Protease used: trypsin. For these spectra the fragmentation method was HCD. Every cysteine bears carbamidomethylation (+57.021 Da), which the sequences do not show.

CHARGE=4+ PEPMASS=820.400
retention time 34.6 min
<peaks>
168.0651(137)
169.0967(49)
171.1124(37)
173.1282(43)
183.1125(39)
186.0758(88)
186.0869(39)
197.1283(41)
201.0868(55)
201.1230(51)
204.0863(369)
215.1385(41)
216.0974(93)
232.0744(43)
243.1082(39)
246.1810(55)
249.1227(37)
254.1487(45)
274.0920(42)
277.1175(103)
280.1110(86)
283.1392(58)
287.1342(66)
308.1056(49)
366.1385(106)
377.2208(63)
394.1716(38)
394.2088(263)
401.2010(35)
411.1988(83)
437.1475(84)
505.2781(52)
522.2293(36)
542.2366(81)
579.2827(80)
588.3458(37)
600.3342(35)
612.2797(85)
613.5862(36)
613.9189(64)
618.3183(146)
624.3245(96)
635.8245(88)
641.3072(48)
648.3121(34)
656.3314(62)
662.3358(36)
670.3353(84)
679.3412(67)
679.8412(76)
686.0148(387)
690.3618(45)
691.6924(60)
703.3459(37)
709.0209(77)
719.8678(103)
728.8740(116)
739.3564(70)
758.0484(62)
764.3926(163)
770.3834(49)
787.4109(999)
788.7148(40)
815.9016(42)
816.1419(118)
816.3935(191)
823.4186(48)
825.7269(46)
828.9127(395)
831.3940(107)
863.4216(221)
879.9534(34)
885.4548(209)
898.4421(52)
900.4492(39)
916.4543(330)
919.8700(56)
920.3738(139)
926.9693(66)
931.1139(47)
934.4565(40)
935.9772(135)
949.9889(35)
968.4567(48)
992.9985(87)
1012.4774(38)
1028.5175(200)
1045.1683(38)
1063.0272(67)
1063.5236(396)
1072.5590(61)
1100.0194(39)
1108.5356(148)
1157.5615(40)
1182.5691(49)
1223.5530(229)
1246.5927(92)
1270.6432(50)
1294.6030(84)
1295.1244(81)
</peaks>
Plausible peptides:
  ISAEKAYHEQLSVAEITNACFEPANQMVK: 0.99
Monoisotopic mass: 3277.5747 Da
Intensity explained: 75%
Cleavages seen: 21 of 28
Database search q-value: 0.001
Precursor neutral mass: 3277.571 Da
Cleavage: one end was not made by the enzyme
Residues whose order the peaks leave open: I1-S2, A3-E4, K5-A6, Y7-H8, E9-Q10, A24-N25, V28-K29
Peaks accounted for: int. PA (169.0967), int. VA (171.1124), a2 (173.1282), b2-H2O (183.1125), int. NA (186.0869), int. IT-H2O (197.1283), int. AE (201.0868), b2 (201.1230), int. IT (215.1385), int. TN (216.0974), int. AC (232.0744), int. NQ (243.1082), y2 (246.1810), int. FE-CO (249.1227), b3-H2O (254.1487), int. FE (277.1175), int. CF-CO (280.1110), int. PAN (283.1392), int. TNA (287.1342), int. CF (308.1056), y3 (377.2208), y7++ (394.2088), b4 (401.2010), int. PANQ (411.1988), int. CFE (437.1475), y4 (505.2781), int. PANQM (542.2366), b10++ (579.2827), b6 (600.3342), y10++ (612.2797), b17+++ (624.3245), b11++ (635.8245), int. PANQMV (641.3072), b18+++ (662.3358), b12-H2O++ (670.3353), b12++ (679.3412), b12++ M+1 (679.8412), b19+++ (686.0148), y6 (690.3618), b13-H2O++ (719.8678), b13++ (728.8740), b20+++ (739.3564), b14++ (764.3926), y7-NH3 (770.3834), y7 (787.4109), precursor-H2O++++ (815.9016), precursor-NH3++++ (816.1419), precursor-NH3++++ M+1 (816.3935), b15++ (828.9127), b22+++ (831.3940), b16++ (885.4548), y8-H2O (898.4421), b8 (900.4492), y8 (916.4543), b17-H2O++ (926.9693), b17++ (935.9772), b18++ (992.9985), b9-NH3 (1012.4774), b19++ (1028.5175), y9 (1063.5236), b20-NH3++ (1100.0194), b20++ (1108.5356), b10 (1157.5615), y10 (1223.5530), b22++ (1246.5927), b11 (1270.6432), b23++ (1295.1244)